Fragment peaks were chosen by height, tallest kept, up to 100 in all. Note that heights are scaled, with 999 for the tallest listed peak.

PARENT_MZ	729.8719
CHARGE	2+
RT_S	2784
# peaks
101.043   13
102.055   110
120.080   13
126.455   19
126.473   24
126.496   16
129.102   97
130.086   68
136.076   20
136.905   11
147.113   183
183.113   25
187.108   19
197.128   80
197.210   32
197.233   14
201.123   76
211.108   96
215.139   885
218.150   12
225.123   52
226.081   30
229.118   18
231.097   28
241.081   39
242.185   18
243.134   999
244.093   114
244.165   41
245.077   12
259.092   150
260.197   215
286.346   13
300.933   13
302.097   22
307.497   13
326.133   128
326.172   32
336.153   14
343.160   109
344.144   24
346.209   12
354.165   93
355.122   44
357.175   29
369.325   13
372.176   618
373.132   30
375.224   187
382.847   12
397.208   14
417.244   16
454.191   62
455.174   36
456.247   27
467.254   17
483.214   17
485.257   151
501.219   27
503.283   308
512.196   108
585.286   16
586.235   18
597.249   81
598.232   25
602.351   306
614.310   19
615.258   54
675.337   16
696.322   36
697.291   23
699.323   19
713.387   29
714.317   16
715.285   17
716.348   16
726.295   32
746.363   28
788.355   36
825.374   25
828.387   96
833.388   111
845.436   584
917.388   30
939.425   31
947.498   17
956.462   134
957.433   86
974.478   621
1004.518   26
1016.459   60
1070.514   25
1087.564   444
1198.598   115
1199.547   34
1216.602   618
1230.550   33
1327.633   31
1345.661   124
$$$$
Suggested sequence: IEELENEVQDLK
Estimated probability: 0.99
Formula: C62H103N15O25
Calculated mass: 1457.7250 Da
Error: +2.9 ppm
Backbone bonds with an ion: 10 of 11
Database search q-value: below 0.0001
Stretches of unproven order: N6-E7
Explained peaks: 102.055 imm. E, 129.102 y1-H2O, 130.086 y1-NH3, 147.113 y1, 201.123 EV-CO internal, 211.108 EV-H2O internal, 215.139 a2, 225.123 b2-H2O, 226.081 EN-H2O internal, 229.118 EV internal, 231.097 EE-CO internal, 241.081 EE-H2O internal, 242.185 y2-H2O, 243.134 b2, 244.093 EN internal, 259.092 EE internal, 260.197 y2, 343.160 NEV internal, 354.165 b3-H2O, 357.175 LEN internal, 372.176 b3, 375.224 y3, 456.247 VQDL internal, 467.254 b4-H2O, 485.257 b4, 501.219 EELE internal, 503.283 y4, 602.351 y5, 614.310 b5, 713.387 y6-H2O, 845.436 y7, 939.425 b8-NH3, 956.462 b8, 974.478 y8, 1087.564 y9, 1198.598 y10-H2O, 1199.547 b10, 1216.602 y10, 1327.633 y11-H2O, 1345.661 y11

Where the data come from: Material from Sordaria macrospora was analysed. Experimental condition: strain: R19027 (wild type); genotype: wild type; genome: PRJNA391581; material: mycelium; time: 7 days; medium: BMM liquid medium; method: trypsin digestion, pH 8. The proteins were cleaved with trypsin.